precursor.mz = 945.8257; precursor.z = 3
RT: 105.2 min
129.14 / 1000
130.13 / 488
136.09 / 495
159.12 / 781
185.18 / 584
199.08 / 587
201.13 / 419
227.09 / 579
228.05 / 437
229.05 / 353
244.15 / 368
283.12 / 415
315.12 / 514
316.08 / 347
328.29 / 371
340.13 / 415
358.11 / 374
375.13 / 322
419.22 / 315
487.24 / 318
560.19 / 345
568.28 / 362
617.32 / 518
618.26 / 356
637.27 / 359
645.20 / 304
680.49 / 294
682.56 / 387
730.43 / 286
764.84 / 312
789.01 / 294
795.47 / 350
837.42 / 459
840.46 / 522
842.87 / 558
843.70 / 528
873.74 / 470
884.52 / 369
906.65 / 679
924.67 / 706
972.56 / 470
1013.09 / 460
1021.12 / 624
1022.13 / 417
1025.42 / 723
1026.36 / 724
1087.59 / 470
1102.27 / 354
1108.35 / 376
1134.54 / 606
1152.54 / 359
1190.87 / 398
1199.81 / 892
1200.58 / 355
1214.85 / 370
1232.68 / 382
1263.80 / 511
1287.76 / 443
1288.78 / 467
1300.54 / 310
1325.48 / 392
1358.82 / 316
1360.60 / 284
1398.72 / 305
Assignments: y4 = 560.19, y5 +G = 617.32, y6 +I = 730.43, y8 +EL = 972.56, y9 +D = 1087.59, y11 +SL = 1287.76, y12 +A = 1358.82, y18++ = 1021.12, y20++ +NI = 1134.54, b4 = 568.28, b8 = 1025.42, y1-H2O = 129.14, a2 = 283.12, imm Y = 136.09, imm W = 159.12
Candidate sequences:
1) M[+15.9949]YKENITEPEILASLDELIGRWAK	99%
Modifications: oxidation on M1
Calculated monoisotopic mass: 2834.4524 Da
Precursor mass error: +1.0 ppm
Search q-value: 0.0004
Residues whose order the peaks leave open: M1-E4, N5-I6, T7-E8, P9-L12, S14-L15, E17-L18, R21-K24

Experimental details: Proteins were digested with trypsin. Acquired on Orbitrap Fusion with HCD. Fragment masses are of low resolution, good to about 0.5 m/z.